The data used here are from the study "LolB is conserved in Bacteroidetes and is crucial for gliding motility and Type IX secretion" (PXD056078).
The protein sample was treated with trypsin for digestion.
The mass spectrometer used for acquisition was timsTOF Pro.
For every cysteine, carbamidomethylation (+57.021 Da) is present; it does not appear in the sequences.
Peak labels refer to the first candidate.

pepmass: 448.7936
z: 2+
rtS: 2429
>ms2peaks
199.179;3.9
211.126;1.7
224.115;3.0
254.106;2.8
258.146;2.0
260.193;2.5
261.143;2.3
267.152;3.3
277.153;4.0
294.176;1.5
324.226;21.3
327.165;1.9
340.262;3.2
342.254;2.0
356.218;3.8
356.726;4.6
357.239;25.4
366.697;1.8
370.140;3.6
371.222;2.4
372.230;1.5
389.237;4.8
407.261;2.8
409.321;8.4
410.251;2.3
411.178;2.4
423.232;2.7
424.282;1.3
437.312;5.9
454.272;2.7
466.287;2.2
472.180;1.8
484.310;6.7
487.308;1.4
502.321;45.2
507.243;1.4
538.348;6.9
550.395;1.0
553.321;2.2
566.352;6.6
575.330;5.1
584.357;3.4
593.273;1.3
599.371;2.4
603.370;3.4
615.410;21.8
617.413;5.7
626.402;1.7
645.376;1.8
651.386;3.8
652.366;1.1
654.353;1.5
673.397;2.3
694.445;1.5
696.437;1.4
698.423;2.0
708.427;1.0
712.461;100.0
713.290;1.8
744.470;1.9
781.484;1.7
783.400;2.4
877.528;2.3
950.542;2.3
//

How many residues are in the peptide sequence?
8 residues in total.

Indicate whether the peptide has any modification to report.
No modifications to list.

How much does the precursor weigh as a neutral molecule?
A neutral mass of 895.573 Da follows from (m/z − 1.00728) × 2.

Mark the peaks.
389.237 → y3
502.321 → y4
615.410 → y5
712.461 → y6
258.146 → y2-H2O
371.222 → y3-H2O
484.310 → y4-H2O
694.445 → y6-H2O
324.226 → int IPL
340.262 → int LLL
356.218 → int LLE
437.312 → int IPLL
566.352 → int PLLLE

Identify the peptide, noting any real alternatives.
AIPLLLEK
ID confidence: confident
Alternatives: -

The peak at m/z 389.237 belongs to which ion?
m/z 389.237 represents y3, namely the last 3 residues (LEK), charge 1+.

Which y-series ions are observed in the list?
y3, y4, y5 and y6.

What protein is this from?
RNA helicase (SAMN05444388_105149, A0A1M7BQJ1), residues 32 to 39; it is shared, with other genes numbering 1.